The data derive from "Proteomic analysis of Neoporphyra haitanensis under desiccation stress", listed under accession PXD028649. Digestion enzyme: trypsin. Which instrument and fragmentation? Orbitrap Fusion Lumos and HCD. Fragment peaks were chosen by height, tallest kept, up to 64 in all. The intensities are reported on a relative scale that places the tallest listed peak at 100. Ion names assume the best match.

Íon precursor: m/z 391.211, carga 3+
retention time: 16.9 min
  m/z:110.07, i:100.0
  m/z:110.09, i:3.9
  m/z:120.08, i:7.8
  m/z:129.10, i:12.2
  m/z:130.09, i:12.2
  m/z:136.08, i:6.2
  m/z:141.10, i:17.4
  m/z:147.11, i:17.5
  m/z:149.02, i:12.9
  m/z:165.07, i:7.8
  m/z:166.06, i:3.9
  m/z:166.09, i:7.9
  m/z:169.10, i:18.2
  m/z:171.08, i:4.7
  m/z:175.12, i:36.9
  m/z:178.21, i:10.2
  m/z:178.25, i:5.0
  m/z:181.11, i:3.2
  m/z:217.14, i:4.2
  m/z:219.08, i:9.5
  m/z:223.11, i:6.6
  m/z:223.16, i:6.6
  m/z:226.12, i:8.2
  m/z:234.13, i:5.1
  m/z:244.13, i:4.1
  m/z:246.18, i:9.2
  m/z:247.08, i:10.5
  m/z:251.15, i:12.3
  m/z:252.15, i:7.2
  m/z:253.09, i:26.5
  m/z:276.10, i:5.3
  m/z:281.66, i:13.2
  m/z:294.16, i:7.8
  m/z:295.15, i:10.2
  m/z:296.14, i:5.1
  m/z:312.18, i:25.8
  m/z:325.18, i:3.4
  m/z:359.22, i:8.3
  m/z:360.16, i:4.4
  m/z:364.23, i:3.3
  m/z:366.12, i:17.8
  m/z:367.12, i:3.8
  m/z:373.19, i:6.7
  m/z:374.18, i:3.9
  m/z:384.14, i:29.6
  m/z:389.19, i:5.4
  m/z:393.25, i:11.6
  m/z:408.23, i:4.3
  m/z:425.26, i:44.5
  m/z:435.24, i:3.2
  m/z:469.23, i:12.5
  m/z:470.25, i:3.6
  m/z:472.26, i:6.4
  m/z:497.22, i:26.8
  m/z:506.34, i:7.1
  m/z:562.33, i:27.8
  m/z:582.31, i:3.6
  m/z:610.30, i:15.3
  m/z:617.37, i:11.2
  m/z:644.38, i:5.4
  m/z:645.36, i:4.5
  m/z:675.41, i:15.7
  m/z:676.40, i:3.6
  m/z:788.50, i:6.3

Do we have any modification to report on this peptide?
Negative.

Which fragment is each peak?
- 175.12: y1
- 312.18: y2
- 425.26: y3
- 562.33: y4
- 281.66: y4(2+)
- 675.41: y5
- 788.50: y6
- 253.09: b2
- 384.14: b3
- 497.22: b4
- 610.30: b5
- 374.18: b6(2+)
- 295.15: y2-NH3
- 366.12: b3-H2O
- 469.23: a4
- 582.31: a5
- 219.08: int DM-CO
- 223.16: int LH-CO
- 247.08: int DM
- 251.15: int LH
- 360.16: int DMI
- 110.07: Imm-H

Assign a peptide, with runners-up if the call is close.
HDMILHLHR
Certainty: confident

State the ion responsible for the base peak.
Identity of m/z 110.07: Imm-H - the immonium ion of histidine.

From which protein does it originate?
Ribulose bisphosphate carboxylase large chain (rbcL, Q760T5, Pyropia yezoensis), residues 290 to 298 (shared; other genes: 23).

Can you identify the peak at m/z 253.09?
Peak at m/z 253.09, assigned b2: the first 2 residues (HD), charge 1+.

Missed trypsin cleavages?
None were missed.